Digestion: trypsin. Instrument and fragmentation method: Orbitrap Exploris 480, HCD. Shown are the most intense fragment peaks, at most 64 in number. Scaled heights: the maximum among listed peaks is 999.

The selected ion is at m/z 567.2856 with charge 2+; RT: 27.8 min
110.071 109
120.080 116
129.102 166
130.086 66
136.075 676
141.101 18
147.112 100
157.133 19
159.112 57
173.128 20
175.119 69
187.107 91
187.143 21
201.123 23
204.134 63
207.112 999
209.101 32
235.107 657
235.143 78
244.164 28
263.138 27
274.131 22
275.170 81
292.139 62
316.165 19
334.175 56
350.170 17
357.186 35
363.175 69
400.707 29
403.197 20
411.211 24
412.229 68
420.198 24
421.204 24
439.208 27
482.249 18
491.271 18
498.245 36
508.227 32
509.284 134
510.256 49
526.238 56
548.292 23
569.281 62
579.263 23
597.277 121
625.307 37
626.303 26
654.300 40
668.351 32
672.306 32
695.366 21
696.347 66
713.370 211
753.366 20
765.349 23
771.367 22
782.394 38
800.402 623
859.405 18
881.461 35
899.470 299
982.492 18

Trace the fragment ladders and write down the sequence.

The precursor is at m/z 567.2856, its charge is 2+, and its neutral mass is 1132.557 Da.

y-ion ladder, read starting at the C-terminus, from H2O plus a proton (19.018):
y1 147.112: +128.094 = K
y2 204.134: +57.022 = G
y3 275.170: +71.036 = A
y4 412.229: +137.059 = H
y5 509.284: +97.055 = P
y7 713.370: +204.086 = a mass that would fit F + G
y8 800.402: +87.032 = S
y9 899.470: +99.068 = V
Last y ion to whole peptide (MH+): 234.09 = a mass that would fit A + Y, or F + S, or H + P

Starting from a proton (1.007), the b series reads from the N-terminus:
b2 235.107: +234.100 = a mass that would fit A + Y, or F + S, or H + P
b3 334.175: +99.068 = V
b4 421.204: +87.029 = S
b(n) 859.405: +438.201 = a stretch of undetermined residues
The gap from the last b ion to the whole peptide (MH+, less water) is 256.15, which corresponds to a mass that would fit K + Q

Result: <gap 234.100>VS<gap 204.086>PHAGK, incomplete where a mass is shown.

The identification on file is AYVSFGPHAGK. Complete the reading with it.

234.100 = AY (calculated 234.100)
204.086 = FG (calculated 204.090)
Peptide mass: 1132.567 Da (calculated).

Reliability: 90%
Fragment ions:
* 110.071 = imm. H
* 120.080 = imm. F
* 129.102 = y1-H2O+
* 130.086 = y1-NH3+
* 136.075 = imm. Y
* 147.112 = y1+
* 187.107 = y2-NH3+
* 204.134 = y2+
* 207.112 = a2+
* 209.101 = internal HA
* 235.107 = b2+
* 235.143 = internal YV-CO
* 263.138 = internal YV
* 275.170 = y3+
* 292.139 = internal GPH
* 316.165 = b3-H2O+
* 334.175 = b3+
* 350.170 = internal YVS
* 357.186 = y7++
* 363.175 = internal GPHA
* 400.707 = y8++
* 403.197 = b4-H2O+
* 412.229 = y4+
* 421.204 = b4+
* 439.208 = internal FGPH
* 509.284 = y5+
* 696.347 = y7-NH3+
* 713.370 = y7+
* 782.394 = y8-H2O+
* 800.402 = y8+
* 859.405 = b8+
* 881.461 = y9-H2O+
* 899.470 = y9+